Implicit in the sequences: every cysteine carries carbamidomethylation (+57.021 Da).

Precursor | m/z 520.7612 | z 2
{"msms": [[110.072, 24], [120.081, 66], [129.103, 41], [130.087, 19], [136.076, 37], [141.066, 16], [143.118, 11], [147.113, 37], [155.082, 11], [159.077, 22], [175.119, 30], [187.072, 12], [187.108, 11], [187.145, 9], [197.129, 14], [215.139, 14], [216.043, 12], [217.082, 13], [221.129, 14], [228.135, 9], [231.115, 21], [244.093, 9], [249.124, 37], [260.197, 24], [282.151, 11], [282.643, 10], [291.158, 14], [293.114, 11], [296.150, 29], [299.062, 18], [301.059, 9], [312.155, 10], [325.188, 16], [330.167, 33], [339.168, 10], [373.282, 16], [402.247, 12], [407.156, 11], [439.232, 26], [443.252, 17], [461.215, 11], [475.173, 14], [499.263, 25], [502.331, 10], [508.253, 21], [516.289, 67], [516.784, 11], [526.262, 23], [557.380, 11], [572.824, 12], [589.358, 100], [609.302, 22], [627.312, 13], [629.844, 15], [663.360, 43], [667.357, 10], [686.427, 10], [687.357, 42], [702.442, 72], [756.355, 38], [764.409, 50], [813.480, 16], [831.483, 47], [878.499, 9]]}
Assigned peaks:
175.12,y1
402.25,y3
516.29,y4
663.36,y5
764.41,y6
499.26,y4-NH3
249.12,a2
120.08,immonium F
Best hit: EFTFNNIR (confidence 0.99)
Formula: C47H69N13O14
Matched intensity: 23%
Backbone bonds with an ion: 5 of 7
Precursor neutral mass: 1039.508 Da
Order not fixed by the main ion series: E1-F2, N6-I7

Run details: Digested with trypsin. Fragmentation by HCD; spectra measured on Orbitrap Fusion Lumos.